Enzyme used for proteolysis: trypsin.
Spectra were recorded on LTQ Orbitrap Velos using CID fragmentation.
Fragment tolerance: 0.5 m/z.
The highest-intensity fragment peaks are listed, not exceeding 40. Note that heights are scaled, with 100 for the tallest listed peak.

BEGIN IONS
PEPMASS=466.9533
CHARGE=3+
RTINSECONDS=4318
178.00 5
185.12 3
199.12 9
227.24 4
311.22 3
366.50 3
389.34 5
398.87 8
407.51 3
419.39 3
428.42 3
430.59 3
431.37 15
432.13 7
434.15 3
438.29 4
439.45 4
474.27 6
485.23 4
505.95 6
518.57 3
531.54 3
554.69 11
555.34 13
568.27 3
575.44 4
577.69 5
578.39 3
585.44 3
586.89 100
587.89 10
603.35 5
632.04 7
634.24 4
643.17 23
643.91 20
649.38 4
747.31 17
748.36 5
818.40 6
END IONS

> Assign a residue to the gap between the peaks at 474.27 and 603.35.
The two peaks differ by 129.08; this matches glutamate (E), residue mass 129.04.

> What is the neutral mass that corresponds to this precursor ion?
With 1.00728 as the proton mass, (m/z − 1.00728) × 3 = 1397.838 Da.

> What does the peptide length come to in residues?
Peptide length = 11 residues.

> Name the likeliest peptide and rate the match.
LIR(+6)PYM(ox)EPILK(+4) (confident)

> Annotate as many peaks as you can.
a(2): 199.12
b(2): 227.24
b(3): 389.34
b(6)^2+: 398.87
y(4): 474.27
y(8)^2+: 505.95
b(9)^2+: 568.27
y(9)^2+: 586.89
y(5): 603.35
y(10)^2+: 643.17
b(5): 649.38

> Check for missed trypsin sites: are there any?
No site was missed.

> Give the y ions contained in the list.
y4, y5, y8, y9 and y10.